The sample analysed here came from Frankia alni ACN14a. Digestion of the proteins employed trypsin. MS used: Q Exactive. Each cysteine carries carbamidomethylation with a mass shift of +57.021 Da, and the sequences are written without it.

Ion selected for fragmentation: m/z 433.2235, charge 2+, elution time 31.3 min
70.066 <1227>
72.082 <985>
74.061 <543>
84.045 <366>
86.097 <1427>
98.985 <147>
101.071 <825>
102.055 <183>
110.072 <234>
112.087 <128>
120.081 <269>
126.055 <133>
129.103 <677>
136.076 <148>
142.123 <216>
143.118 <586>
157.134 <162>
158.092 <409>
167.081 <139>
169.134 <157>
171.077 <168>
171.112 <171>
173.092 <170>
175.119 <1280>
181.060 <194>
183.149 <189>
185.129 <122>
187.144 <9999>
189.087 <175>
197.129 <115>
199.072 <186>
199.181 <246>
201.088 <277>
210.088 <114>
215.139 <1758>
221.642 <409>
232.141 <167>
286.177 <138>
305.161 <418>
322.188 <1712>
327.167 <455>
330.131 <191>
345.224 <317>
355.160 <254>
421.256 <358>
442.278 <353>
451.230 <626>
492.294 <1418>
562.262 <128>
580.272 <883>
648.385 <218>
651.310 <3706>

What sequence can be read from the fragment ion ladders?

Precursor m/z 433.2235, charge 2+, neutral mass 864.432 Da.

y-ion ladder, read starting at the C-terminus, from H2O plus a proton (19.018):
y1 175.119: +156.101 = R
y2 322.188: +147.069 = F
y3 451.230: +129.042 = E
y4 580.272: +129.042 = E
y5 651.310: +71.038 = A
End of the y ladder to MH+: 214.13 = possibly L/I + T (order not shown)

b ions in order from the N-terminus, measured from a proton (1.007):
b2 215.139: +214.132 = possibly L/I + T (order not shown)
b3 286.177: +71.038 = A

These singly charged ions give only part of the sequence: <214.132>AEEFR.

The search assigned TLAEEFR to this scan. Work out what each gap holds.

Gap 214.132 -> TL (214.132)
Whole peptide: calculated 864.434 Da, measured 864.432.

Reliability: almost certain
Peaks accounted for:
- 175.119: y1
- 322.188: y2
- 451.230: y3
- 580.272: y4
- 651.310: y5
- 215.139: b2
- 286.177: b3
- 158.092: y1-NH3
- 305.161: y2-NH3
- 562.262: y4-H2O
- 197.129: b2-H2O
- 74.061: a1
- 187.144: a2
- 157.134: int. LA-CO
- 173.092: int. AE-CO
- 185.129: int. LA
- 201.088: int. AE
- 330.131: int. AEE
- 84.045: Imm-E-H2O
- 86.097: Imm-L/I
- 102.055: Imm-E
- 112.087: Imm-R-NH3
- 120.081: Imm-F